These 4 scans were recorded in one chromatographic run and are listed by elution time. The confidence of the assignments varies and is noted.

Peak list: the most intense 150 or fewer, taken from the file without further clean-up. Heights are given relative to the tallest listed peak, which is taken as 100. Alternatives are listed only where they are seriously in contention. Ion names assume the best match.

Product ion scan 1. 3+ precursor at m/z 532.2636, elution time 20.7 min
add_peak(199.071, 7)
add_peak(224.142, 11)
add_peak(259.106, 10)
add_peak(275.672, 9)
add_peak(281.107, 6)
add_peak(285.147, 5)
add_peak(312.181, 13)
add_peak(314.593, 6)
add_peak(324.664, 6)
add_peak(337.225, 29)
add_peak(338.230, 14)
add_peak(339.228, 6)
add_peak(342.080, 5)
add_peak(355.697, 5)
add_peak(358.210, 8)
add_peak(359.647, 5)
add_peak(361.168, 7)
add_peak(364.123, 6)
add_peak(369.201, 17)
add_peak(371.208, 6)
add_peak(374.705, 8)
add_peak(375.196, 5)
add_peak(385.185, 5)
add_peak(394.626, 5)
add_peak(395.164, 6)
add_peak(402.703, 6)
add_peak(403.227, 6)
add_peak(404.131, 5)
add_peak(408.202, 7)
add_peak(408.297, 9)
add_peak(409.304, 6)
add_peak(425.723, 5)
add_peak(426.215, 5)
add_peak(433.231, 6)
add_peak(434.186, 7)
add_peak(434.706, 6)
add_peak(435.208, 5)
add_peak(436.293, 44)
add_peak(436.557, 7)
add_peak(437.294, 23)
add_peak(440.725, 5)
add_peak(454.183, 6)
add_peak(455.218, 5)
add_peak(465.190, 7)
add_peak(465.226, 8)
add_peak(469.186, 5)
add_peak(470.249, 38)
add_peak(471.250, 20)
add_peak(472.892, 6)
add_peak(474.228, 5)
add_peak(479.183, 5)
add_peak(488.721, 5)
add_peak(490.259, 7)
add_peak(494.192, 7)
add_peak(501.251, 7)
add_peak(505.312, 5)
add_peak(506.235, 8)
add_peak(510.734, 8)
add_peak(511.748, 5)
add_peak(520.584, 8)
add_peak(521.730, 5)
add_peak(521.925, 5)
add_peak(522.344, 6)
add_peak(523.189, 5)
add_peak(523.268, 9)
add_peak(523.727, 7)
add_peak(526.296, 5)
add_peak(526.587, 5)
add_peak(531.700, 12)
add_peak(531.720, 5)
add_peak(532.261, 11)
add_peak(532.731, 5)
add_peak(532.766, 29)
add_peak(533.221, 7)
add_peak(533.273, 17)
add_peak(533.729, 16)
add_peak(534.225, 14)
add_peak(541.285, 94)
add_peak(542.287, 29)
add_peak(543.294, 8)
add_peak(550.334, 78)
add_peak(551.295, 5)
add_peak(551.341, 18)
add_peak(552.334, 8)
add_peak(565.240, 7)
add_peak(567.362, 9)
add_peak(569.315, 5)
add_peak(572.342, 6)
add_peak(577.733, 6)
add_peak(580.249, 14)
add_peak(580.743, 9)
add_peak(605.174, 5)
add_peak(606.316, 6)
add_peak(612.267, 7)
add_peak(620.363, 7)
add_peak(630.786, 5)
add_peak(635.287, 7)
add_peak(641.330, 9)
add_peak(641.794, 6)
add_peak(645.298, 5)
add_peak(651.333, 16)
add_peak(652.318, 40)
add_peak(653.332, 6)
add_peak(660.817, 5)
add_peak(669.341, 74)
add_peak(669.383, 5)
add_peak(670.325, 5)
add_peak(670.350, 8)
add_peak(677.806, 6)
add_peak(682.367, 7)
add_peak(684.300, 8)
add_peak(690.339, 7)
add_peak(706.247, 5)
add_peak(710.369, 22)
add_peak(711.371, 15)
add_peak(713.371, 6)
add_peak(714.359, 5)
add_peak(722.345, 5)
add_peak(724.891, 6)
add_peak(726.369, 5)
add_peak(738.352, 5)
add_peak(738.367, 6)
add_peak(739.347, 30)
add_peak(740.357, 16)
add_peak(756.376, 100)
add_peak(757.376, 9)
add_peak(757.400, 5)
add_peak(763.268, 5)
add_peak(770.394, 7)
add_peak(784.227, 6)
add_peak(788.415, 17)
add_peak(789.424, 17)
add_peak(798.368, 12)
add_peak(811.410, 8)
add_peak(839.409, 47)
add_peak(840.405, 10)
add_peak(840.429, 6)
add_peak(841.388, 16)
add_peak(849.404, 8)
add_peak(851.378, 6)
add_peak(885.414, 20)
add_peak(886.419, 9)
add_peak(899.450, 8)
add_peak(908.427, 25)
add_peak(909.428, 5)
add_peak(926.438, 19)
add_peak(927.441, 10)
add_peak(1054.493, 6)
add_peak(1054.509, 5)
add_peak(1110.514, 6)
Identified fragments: no assignments
Proposed peptides: no peptide assigned
Precursor neutral mass: 1593.769 Da

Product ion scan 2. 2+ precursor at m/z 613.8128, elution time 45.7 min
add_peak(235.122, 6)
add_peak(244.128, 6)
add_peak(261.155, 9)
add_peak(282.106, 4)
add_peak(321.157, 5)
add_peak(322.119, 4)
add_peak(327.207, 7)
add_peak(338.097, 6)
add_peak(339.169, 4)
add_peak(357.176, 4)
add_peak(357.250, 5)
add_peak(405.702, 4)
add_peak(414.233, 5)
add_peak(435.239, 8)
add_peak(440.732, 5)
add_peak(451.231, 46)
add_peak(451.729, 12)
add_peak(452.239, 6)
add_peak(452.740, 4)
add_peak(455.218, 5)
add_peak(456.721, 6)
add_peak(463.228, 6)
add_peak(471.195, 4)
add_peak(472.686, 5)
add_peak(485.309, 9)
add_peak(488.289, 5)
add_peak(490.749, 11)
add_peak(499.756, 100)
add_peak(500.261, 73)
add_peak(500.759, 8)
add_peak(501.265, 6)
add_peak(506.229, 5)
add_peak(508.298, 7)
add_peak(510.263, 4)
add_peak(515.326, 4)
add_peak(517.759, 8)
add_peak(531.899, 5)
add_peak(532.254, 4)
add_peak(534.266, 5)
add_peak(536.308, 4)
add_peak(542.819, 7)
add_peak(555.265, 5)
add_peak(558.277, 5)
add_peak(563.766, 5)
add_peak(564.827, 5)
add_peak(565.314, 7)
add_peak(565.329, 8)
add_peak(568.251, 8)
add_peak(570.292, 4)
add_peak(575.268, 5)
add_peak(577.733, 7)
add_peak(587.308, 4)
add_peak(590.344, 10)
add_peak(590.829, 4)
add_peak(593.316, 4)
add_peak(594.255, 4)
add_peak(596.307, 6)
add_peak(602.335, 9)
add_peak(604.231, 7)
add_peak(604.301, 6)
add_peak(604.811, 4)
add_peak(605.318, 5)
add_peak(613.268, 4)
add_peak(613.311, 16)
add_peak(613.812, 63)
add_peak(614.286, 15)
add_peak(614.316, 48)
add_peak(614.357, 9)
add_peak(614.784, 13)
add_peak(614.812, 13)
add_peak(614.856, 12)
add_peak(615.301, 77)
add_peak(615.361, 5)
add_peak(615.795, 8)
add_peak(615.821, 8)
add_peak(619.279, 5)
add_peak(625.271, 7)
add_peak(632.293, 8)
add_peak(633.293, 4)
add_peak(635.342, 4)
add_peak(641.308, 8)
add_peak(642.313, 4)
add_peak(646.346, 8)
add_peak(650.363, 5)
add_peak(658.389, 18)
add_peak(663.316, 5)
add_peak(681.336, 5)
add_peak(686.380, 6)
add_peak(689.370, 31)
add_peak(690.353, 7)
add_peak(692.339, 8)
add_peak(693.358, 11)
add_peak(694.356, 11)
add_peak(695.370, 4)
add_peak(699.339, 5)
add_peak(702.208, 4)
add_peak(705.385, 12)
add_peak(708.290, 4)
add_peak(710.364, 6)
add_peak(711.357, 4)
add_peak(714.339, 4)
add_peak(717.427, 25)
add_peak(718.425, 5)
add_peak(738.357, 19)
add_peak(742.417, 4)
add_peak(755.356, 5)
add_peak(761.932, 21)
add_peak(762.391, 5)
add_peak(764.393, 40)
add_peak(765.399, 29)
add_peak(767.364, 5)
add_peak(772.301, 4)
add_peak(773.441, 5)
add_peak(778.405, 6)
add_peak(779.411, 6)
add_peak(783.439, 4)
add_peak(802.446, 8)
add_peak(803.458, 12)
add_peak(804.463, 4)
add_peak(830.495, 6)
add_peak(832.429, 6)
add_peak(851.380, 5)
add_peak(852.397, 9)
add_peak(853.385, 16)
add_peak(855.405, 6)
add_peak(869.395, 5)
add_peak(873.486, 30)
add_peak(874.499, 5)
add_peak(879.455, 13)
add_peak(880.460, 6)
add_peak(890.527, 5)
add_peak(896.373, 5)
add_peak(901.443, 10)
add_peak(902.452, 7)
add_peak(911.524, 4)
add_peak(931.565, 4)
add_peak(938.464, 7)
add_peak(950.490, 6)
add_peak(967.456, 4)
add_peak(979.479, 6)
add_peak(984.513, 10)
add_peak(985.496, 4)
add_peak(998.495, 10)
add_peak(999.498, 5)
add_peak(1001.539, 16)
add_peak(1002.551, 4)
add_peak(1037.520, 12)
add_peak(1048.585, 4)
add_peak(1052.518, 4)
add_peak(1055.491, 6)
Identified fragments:
y2-NH3 244.128
y2 261.155
y4-NH3 414.233
y8^2 451.231
y8^2 iso1 451.729
b4 463.228
int HAFD 471.195
y9-H2O^2 490.749
y9^2 499.756
y9^2 iso1 500.261
y9^2 iso2 500.759
y9^2 iso3 501.265
b5 534.266
int PHAFD 568.251
parent-H2O^2 604.811
parent-H2O^2 iso1 605.318
parent^2 613.812
parent^2 iso1 614.316
parent^2 iso2 614.812
int PHAFDG 625.271
b6-H2O 663.316
b6 681.336
y6 693.358
y7 764.393
y7 iso1 765.399
b8 853.385
y8 901.443
y8 iso1 902.452
y9 998.495
y9 iso1 999.498
Proposed peptides:
1) IDPHAFDGLNK: 99%
Chemical formula: C55H83N15O17
Theoretical neutral mass: 1225.6091 Da
Error: +1.6 ppm
Share of listed intensity explained: 38%
Precursor neutral mass: 1225.611 Da
Order not fixed by the main ion series: I1-D2, D7-G8, N10-K11

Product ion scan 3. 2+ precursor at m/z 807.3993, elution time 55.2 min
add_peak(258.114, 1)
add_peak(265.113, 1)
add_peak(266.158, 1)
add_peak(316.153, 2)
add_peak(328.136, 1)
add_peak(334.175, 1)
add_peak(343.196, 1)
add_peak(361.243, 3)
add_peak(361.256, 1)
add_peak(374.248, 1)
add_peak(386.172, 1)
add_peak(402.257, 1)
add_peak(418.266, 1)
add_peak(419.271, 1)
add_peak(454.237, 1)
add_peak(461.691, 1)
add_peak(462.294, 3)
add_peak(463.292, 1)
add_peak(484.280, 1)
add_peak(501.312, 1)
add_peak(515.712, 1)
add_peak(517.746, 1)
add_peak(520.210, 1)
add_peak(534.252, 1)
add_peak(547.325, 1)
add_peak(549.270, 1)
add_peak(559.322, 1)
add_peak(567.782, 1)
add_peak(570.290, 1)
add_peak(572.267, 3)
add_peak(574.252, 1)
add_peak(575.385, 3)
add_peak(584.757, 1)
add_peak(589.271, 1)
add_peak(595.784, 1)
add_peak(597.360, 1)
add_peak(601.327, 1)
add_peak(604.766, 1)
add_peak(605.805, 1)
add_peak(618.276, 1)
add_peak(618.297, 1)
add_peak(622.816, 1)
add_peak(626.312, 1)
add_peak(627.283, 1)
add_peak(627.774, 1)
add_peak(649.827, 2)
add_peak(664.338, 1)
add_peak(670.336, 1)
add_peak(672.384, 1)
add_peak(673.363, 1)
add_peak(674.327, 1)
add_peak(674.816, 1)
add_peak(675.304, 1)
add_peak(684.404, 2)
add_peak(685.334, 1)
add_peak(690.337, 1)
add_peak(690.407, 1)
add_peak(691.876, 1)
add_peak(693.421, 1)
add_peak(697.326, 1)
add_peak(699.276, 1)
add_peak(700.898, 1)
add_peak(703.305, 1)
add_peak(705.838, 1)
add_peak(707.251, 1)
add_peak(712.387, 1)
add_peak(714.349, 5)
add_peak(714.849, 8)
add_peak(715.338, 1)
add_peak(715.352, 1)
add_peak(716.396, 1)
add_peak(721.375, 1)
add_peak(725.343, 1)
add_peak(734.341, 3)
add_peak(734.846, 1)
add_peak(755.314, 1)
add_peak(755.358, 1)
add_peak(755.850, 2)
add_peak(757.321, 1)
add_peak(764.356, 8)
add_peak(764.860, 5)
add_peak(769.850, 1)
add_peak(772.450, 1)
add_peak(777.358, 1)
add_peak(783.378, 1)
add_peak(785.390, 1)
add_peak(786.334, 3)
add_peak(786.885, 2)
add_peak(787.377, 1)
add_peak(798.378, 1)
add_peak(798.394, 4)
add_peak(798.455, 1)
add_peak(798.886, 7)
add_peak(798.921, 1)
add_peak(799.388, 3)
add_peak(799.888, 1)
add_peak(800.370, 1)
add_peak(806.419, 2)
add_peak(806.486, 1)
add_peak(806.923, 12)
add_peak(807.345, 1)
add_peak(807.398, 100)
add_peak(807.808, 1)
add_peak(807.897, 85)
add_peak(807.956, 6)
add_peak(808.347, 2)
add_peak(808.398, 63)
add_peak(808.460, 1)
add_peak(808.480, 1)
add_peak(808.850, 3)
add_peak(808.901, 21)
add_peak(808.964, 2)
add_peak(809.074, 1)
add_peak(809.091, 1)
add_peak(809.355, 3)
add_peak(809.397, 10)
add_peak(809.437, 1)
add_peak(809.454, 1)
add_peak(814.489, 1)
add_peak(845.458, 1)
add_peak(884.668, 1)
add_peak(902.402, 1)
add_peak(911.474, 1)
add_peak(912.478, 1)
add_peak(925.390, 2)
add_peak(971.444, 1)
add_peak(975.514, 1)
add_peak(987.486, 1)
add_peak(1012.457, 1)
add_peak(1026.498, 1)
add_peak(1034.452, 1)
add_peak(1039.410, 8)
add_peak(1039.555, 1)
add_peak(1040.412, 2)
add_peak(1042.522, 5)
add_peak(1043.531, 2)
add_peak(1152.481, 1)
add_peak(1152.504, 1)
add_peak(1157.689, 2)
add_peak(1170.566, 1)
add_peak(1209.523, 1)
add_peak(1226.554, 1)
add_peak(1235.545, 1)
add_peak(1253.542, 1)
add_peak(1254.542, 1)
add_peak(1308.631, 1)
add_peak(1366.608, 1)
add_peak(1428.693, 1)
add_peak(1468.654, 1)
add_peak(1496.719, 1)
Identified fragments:
b3 316.153
y3 361.243
y4 462.294
b5 572.267
y5 575.385
y11^2 649.827
b6 703.305
y12-NH3^2 705.838
y6 712.387
y12^2 714.349
y12^2 iso1 714.849
y12^2 iso2 715.352
y13-NH3^2 755.358
b7-NH3 757.321
parent-H2O^2 798.394
parent-NH3^2 798.886
parent-NH3^2 iso1 799.388
parent-NH3^2 iso2 799.888
parent^2 807.398
parent^2 iso1 807.897
parent^2 iso2 808.398
b8 902.402
y8 911.474
b9 1039.410
b9 iso1 1040.412
y9 1042.522
y9 iso1 1043.531
b10 1152.504
y10 1170.566
b11-H2O 1235.545
b11 1253.542
b11 iso1 1254.542
b12 1366.608
Proposed peptides:
1) SVEQQMAQDLTLTK + a sodium ion in place of a proton (+21.982 Da) (site open): 90%
Precursor neutral mass: 1612.784 Da

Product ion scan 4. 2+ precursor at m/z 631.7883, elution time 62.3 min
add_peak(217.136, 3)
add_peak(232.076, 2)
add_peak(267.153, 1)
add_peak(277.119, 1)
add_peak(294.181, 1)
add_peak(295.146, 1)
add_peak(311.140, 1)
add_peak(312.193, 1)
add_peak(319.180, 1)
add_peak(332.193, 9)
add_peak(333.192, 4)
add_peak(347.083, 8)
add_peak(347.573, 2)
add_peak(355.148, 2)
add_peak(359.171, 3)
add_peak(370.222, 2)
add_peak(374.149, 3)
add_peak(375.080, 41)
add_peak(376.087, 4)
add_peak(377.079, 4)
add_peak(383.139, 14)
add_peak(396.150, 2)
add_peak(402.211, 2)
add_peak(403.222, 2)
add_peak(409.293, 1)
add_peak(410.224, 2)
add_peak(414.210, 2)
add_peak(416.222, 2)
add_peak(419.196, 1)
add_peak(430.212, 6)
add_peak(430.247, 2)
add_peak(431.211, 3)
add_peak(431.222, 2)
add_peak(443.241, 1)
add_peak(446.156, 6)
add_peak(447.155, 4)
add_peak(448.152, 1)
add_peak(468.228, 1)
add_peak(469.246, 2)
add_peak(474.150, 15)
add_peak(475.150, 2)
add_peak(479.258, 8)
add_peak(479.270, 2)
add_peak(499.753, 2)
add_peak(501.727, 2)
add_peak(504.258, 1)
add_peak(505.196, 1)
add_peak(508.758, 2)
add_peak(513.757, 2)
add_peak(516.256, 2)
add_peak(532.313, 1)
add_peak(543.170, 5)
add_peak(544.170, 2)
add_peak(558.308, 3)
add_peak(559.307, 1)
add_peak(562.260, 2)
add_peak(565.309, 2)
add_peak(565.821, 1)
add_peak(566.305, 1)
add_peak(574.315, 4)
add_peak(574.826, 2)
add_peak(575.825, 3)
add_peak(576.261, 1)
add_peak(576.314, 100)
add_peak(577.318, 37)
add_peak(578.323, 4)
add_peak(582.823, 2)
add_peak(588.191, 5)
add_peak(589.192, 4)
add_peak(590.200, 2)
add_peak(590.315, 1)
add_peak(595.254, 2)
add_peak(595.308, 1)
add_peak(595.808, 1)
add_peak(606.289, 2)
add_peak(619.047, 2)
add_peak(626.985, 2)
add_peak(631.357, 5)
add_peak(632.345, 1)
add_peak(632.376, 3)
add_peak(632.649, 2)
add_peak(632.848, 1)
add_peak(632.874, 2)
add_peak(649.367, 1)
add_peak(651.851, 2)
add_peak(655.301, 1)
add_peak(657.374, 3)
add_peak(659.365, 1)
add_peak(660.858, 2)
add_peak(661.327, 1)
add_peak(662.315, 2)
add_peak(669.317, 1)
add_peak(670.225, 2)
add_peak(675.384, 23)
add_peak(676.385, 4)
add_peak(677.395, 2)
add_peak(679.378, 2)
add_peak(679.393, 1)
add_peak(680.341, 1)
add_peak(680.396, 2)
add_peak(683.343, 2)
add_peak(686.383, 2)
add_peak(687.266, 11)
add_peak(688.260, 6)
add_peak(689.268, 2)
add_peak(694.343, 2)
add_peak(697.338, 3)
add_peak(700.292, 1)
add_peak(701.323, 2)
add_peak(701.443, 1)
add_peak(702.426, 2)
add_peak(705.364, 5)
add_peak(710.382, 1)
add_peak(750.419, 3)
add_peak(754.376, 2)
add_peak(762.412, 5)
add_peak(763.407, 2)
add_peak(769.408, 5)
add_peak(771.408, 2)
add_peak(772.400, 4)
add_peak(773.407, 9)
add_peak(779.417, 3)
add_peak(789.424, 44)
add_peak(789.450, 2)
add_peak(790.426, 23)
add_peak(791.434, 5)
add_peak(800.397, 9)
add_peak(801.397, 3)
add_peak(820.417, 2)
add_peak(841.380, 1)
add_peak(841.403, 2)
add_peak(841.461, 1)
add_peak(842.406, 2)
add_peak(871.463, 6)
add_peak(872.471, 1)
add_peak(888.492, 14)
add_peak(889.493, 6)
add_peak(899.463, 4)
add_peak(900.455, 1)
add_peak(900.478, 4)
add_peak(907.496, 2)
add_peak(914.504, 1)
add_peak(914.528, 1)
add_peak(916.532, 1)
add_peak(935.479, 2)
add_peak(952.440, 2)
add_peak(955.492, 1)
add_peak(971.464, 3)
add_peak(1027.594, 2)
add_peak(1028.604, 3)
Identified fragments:
int AC[Carbamidomethyl] 232.076
y4 332.193
a3 347.083
int PFGG 359.171
int C[Carbamidomethyl]VN 374.149
b3 375.080
b3 iso1 376.087
int PFGGA 430.212
int PFGGA iso1 431.211
a4 446.156
b4 474.150
b4 iso1 475.150
y5 479.258
y10-NH3^2 516.256
y6 576.314
y6 iso1 577.318
y6 iso2 578.323
b5 588.191
b5 iso1 589.192
b5 iso2 590.200
b6-NH3 670.225
y7 675.384
y7 iso1 676.385
b6 687.266
y8-NH3 772.400
y8 789.424
y8 iso1 790.426
y8 iso2 791.434
y9-NH3 871.463
y9-NH3 iso1 872.471
y9 888.492
y9 iso1 889.493
Proposed peptides:
1) C[Pyro-carbamidomethyl]AC[Carbamidomethyl]VNVPFGGAK: 75%
2) something unlisted: 25%
Precursor neutral mass: 1261.562 Da

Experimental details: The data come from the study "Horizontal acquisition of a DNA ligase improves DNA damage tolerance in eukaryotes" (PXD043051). Sample species: Adineta vaga. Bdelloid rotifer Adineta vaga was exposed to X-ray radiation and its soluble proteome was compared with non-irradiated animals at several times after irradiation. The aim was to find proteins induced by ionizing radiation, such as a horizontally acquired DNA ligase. Conditions of this sample: material: whole animal soluble protein extract. Digestion enzyme: trypsin. Source instrument: timsTOF Pro.